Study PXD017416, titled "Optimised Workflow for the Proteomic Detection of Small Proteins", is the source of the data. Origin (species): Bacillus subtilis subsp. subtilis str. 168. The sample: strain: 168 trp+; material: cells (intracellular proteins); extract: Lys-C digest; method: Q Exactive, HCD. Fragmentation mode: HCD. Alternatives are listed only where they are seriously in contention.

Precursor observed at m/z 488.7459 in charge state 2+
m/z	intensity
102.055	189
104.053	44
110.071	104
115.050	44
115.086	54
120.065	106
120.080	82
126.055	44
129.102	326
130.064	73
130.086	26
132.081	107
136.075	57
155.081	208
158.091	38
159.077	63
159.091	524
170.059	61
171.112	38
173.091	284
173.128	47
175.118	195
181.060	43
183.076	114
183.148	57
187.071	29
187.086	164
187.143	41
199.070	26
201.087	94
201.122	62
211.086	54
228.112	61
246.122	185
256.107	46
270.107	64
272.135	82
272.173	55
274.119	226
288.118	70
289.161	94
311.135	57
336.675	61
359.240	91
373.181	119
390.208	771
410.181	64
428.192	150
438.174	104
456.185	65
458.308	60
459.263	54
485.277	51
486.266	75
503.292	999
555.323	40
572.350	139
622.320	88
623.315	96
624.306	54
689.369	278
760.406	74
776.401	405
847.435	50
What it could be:
  EASWITNR, 99%
Formula: C42H65N13O14 | Theoretical neutral mass: 975.4774 Da | Mass error: -0.2 ppm | Backbone bonds with an ion: 7 of 7 | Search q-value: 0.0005 | Taxon: Bacillus subtilis | Neutral mass: 975.477 Da | Order not shown by the fragments: none
Peak annotations: 102.055: a1; 158.091: y1-17; 159.077: internal-AS; 159.091: imm. W; 173.091: a2; 175.118: y1; 183.076: b2-18; 201.087: b2; 246.122: internal-SW-28; 256.107: internal-SW-18; 270.107: b3-18; 272.135: y2-17; 274.119: internal-SW; 288.118: b3; 289.161: y2; 336.675: y5-17(2+); 373.181: y3-17; 390.208: y3; 456.185: b4-18; 485.277: y4-18; 486.266: y4-17; 503.292: y4; 689.369: y5; 776.401: y6; 847.435: y7